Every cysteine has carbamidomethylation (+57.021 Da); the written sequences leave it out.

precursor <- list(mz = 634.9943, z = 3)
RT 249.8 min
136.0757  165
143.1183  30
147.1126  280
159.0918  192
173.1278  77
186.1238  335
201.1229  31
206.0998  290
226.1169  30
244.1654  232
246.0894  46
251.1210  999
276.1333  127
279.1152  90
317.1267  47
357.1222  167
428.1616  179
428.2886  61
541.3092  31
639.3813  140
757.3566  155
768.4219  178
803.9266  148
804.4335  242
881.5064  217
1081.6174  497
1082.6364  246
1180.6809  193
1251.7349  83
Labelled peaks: {"y1": 147.11, "y5": 639.38, "y6": 768.42, "y7": 881.51, "y9": 1081.62, "y9^2": 541.31, "y10": 1180.68, "y11": 1251.73, "b2": 279.12, "y14-H2O^2": 803.93, "y14-NH3^2": 804.43, "a2": 251.12, "internal SL-CO": 173.13, "internal SL": 201.12, "internal NM": 246.09, "internal FQ": 276.13, "internal NMA": 317.13}
Best candidate: MFQNMAVSLIEHELIK - 90%
Modified residues: none
Chemical formula: C85H139N21O24S2
Mass error: -7.0 ppm
Matched intensity: 62%
Bond coverage: 8 of 15
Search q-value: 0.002
Source protein: Large ribosomal subunit protein bL17 (rplQ, Q88QL0)
Residues: 20-35
Taxon: Pseudomonas putida
Stretches of unproven order: M1-F2, Q3-M5, S8-L9, H12-I15

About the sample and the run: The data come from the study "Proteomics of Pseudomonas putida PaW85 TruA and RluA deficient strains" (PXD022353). Organism: Pseudomonas putida KT2440. Recorded for this sample: strain: PaW85 (KT2440 isogenic); material: whole cells; genotype: truA deletion; medium: M9 glucose + casamino acids; time: mid-log phase. Peptides were generated by digestion with trypsin. Measured on LTQ Orbitrap XL.